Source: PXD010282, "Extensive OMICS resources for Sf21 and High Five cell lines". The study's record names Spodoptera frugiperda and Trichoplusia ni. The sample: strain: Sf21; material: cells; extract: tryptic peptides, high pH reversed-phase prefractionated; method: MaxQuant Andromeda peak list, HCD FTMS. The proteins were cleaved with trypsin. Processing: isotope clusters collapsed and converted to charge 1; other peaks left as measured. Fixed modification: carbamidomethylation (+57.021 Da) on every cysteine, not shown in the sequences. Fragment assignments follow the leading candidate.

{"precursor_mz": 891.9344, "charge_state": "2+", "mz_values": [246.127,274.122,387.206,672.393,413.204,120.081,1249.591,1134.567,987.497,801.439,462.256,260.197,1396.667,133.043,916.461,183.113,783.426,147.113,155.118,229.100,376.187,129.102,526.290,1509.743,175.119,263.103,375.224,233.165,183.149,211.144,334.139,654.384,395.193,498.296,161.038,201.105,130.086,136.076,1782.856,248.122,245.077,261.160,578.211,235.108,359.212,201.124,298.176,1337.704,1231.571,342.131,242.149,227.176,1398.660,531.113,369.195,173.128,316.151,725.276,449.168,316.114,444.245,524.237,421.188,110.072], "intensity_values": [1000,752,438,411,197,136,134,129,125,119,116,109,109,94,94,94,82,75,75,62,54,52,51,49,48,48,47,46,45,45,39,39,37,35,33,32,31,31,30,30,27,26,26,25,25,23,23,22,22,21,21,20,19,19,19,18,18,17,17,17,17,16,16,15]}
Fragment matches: 147.113 y1 +K | 260.197 y2 +L | 375.224 y3 +D | 462.256 y4 +S | 672.393 y6 +PL | 801.439 y7 +E | 916.461 y8 +D | 987.497 y9 +A | 1134.567 y10 +F | 1249.591 y11 +D | 1396.667 y12 +F | 1509.743 y13 +L | 274.122 b2 +CL | 387.206 b3 +L | 129.102 y1-H2O | 130.086 y1-NH3 | 444.245 y4-H2O | 654.384 y6-H2O | 783.426 y7-H2O | 369.195 b3-H2O | 133.043 a1 | 246.127 a2 | 359.212 a3 | 1782.856 parent | 173.128 int(LS-CO) | 183.113 int(LS-H2O) | 183.149 int(PL-CO) | 201.124 int(LS) | 211.144 int(PL) | 227.176 int(LL) | 233.165 int(LF-CO) | 235.108 int(FD-CO) | 245.077 int(DE) | 261.160 int(LF) | 263.103 int(FD) | 298.176 int(PLS) | 316.114 int(ADE) | 316.151 int(LSD) | 334.139 int(DFA) | 342.131 int(DEP) | 376.187 int(LFD) | 413.204 int(PLSD) | 449.168 int(DFAD) | 526.290 int(PLSDL) | 120.081 F immonium
Best hit: CLLFDFADEPLSDLK
Est. probability: 99%
Mods: only the fixed ones
Chemical formula: C81H123N17O26S
Precursor mass error: -0.2 ppm
Neutral mass: 1781.854 Da
Peptide ends: one end was not made by the enzyme
Order not fixed by the main ion series: C1-L2, P10-L11